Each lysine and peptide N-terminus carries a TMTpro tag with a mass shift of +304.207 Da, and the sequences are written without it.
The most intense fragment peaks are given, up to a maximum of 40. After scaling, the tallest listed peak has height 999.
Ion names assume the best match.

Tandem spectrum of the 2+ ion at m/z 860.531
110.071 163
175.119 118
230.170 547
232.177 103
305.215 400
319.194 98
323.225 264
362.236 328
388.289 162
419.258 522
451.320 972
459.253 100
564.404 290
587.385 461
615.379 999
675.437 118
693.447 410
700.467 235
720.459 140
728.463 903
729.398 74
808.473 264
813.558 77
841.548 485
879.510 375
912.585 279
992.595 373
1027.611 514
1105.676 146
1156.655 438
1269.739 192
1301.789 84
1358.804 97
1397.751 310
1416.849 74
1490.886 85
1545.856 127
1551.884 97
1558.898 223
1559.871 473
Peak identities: y(1) +K 451.320, y(2) +I 564.404, y(3) +E 693.447, y(4) +D 808.473, y(5) +A 879.510, y(6) +L 992.595, y(7) +I 1105.676, b(1) +G 362.236, b(2) +G 419.258, b(4) +PV 615.379, b(5) +I 728.463, b(6) +L 841.548, b(7) +A 912.585, b(8) +D 1027.611, b(9) +E 1156.655, b(10) +I 1269.739, y(3)-H2O 675.437, a(4) 587.385, a(5) 700.467, a(6) 813.558, tag ion 305.215
Sequence: GGPVILADEIK [99%]
Modified residues: only the fixed ones
Monoisotopic mass: 1719.0428 Da
Protein match: Arfaptin-1 (Arfip1, G5E8V9)
Stretches of unproven order: P3-V4

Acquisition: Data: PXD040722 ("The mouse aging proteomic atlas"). Organism(s): Mus musculus. Proteolysis was carried out with trypsin. Spectra were acquired on Orbitrap Fusion Lumos.